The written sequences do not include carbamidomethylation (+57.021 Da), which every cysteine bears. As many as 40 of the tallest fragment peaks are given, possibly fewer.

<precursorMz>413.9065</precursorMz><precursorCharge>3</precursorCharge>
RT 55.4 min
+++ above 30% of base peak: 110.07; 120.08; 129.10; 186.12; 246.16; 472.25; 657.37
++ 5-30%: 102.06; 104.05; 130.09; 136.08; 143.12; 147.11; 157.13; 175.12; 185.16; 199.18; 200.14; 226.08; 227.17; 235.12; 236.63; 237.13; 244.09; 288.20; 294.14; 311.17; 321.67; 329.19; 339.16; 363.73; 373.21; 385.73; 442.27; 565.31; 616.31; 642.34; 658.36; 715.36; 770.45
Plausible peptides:
1) ENILLGKPEAR [very high, 99%]
Mods: none | Formula: C54H94N16O17 | Matched intensity: 38% | Bond coverage: 7 of 10 | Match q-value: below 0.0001 | Source protein: Uncharacterized protein (DPMN_093692, A0A9D4L3S0) | Location: 506-516 | Measured neutral mass: 1238.698 Da
Peak identities: 102.06 [a1], 175.12 [y1], 226.08 [b2-H2O], 236.63 [y4^2], 244.09 [b2], 246.16 [y2], 329.19 [y6^2], 339.16 [b3-H2O], 385.73 [y7^2], 442.27 [y8^2], 472.25 [y4], 657.37 [y6], 770.45 [y7]

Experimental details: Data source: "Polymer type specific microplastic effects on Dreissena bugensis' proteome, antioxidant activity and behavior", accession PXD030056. The sample comes from Dreissena rostriformis bugensis. Sample conditions: material: digestive gland. Protease for the digest: trypsin. Acquired on Q Exactive HF-X.